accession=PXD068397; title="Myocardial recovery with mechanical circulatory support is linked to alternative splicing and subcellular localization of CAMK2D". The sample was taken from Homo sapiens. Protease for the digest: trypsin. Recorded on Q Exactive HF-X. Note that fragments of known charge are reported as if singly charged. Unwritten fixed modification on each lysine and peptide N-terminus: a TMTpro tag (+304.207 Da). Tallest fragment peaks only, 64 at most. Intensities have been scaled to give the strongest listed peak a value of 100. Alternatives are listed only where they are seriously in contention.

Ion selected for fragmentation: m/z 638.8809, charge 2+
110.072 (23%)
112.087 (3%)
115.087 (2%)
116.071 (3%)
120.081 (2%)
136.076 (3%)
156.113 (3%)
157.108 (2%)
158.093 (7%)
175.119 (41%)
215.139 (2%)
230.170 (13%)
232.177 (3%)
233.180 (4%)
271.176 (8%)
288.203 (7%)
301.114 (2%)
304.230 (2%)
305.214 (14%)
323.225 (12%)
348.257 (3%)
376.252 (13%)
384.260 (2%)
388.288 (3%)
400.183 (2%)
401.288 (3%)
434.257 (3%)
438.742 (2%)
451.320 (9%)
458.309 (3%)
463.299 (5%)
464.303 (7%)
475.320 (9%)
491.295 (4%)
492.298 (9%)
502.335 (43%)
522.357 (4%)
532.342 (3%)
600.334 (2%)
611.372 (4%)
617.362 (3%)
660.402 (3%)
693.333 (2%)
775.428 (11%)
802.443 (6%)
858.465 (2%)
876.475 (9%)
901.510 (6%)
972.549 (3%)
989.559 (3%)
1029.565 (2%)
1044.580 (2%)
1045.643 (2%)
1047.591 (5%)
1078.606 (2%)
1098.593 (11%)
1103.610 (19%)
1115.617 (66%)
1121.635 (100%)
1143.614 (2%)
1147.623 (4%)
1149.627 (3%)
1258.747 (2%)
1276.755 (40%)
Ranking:
#1 AVGQDTLLR | high, 99%
Modifications: only the fixed ones
Elemental formula: C49[13C]7H98N14[15N]2O17
Monoisotopic mass: 1275.7471 Da
Mass error: +0.1 ppm
Intensity explained: 41%
Bonds covered: 8 of 8
Neutral mass: 1275.747 Da
Assignments: imm. R-NH3 = 112.087, y1-H2O = 157.108, y1-NH3 = 158.093, y1 = 175.119, y2-NH3 = 271.176, y2 = 288.203, int GQD = 301.114, cleaved tag = 305.214, a1 = 348.257, b1 = 376.252, y3-NH3 = 384.260, int VGQD = 400.183, y3 = 401.288, b2 = 475.320, y4 = 502.335, b3 = 532.342, y5-NH3 = 600.334, y5 = 617.362, b4 = 660.402, b5 = 775.428, y7 = 802.443, b6-H2O = 858.465, b6 = 876.475, y8 = 901.510, b7 = 989.559, precursor = 1276.755